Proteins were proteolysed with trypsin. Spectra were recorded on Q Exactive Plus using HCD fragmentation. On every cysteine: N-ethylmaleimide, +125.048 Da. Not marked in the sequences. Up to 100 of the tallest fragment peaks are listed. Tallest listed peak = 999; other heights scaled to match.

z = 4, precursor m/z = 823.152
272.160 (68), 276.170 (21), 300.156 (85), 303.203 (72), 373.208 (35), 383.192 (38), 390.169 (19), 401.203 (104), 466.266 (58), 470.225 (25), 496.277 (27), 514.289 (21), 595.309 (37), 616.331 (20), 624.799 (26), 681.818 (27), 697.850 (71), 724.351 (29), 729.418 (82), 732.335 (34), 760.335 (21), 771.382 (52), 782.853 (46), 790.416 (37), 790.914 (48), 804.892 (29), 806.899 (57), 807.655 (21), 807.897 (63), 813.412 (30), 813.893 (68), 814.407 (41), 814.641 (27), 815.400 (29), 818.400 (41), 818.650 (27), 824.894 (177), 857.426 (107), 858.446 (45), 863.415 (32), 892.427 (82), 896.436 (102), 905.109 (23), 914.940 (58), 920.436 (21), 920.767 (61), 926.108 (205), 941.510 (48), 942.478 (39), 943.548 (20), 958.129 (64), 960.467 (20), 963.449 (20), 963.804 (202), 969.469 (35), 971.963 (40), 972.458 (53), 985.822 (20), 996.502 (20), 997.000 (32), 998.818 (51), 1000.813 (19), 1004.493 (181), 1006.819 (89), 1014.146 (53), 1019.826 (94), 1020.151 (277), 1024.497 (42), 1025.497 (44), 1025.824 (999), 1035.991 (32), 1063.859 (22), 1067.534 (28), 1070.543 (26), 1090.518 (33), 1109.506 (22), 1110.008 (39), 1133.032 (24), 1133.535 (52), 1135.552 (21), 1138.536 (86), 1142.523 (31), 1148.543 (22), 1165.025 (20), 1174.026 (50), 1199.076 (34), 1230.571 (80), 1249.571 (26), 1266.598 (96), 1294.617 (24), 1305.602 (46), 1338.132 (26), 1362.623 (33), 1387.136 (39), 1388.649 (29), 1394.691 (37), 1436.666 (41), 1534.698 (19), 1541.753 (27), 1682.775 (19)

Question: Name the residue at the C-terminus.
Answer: Lysine, K.

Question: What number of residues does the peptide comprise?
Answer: 29 residues long.

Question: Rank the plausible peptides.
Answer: TIGELTSKIEM(+15.99)QNDTAFKQNQATEEYVGK
Certainty: almost certain

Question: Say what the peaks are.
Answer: b3 at 272.160, int. FK at 276.170, int. IGE at 300.156, y3 at 303.203, a4 at 373.208, b4-H2O at 383.192, int. IEM(+15.99) at 390.169, b4 at 401.203, y4 at 466.266, b5-H2O at 496.277, b5 at 514.289, y5 at 595.309, y11-H2O 2+ at 624.799, y12 2+ at 697.850, y6 at 724.351, y13 2+ at 771.382, y14 2+ at 806.899, precursor-H2O 4+ at 818.650, y15 2+ at 857.426, y22 3+ at 863.415, y23 3+ at 892.427, y8 at 896.436, y16 2+ at 914.940, y24 3+ at 926.108, b9 at 943.548, y17-NH3 2+ at 963.449, y25 3+ at 963.804, y17 2+ at 971.963, y17 2+ M+1 at 972.458, y26 3+ at 1006.819, y9 at 1024.497, y9 M+1 at 1025.497, y27 3+ at 1025.824, y18 2+ at 1035.991, b19-H2O 2+ at 1067.534, y19 2+ at 1109.506, y19 2+ M+1 at 1110.008, y10 at 1138.536, y20-H2O 2+ at 1165.025, y20 2+ at 1174.026, y21 2+ at 1230.571, y11-NH3 at 1249.571, y11 at 1266.598, y22 2+ at 1294.617, y23 2+ at 1338.132, y24 2+ at 1388.649, y12 at 1394.691, y13 at 1541.753